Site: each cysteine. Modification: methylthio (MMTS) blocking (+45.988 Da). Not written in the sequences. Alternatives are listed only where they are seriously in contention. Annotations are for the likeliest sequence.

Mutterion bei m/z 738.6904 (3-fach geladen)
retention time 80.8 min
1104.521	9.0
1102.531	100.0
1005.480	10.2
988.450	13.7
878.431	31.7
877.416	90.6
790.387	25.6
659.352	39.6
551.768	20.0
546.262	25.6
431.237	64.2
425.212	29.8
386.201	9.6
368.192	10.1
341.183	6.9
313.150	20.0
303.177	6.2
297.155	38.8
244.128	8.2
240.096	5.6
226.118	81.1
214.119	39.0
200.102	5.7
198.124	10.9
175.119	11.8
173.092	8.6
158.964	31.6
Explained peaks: 175.12 [y(1)]; 303.18 [y(2)]; 431.24 [y(3)]; 546.26 [y(4)]; 659.35 [y(5)]; 790.39 [y(6)]; 877.42 [y(7)]; 1005.48 [y(8)]; 1102.53 [y(9)]; 551.77 [y(9)++]; 214.12 [b(3)]; 386.20 [b(5)]; 988.45 [y(8)-NH3]; 368.19 [b(5)-H2O]; 173.09 [int AT]; 198.12 [int PQ-CO]; 200.10 [int QA]; 226.12 [int PQ]; 244.13 [int AAT]; 297.16 [int PQA]; 313.15 [int SQP]; 341.18 [int AATP]; 425.21 [int PQAQ]
Assignment: AAAATPQAQSSQPQSMLDQQR 99%
Elemental formula: C89H148N30O34S | Precursor mass error: -0.1 ppm | Explained intensity: 90% | Source protein: Bromodomain-containing protein 4 (BRD4, O60885) | Residues: 1305-1325 | Species: Homo sapiens | Neutral mass: 2213.049 Da | Peptide ends: one end was not made by the enzyme | Order taken from the database: A4-T5, P6-Q12

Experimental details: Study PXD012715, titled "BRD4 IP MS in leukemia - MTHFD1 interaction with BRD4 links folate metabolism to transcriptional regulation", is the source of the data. The sample was prepared from Homo sapiens. Sample details: material: nuclear extract of leukemia cells; treatment: anti-BRD4 pull-down; extract: BRD4 immunopurification, on-bead digest. The proteins were cleaved with trypsin. The mass spectrometer used was Q Exactive, with HCD as the fragmentation method.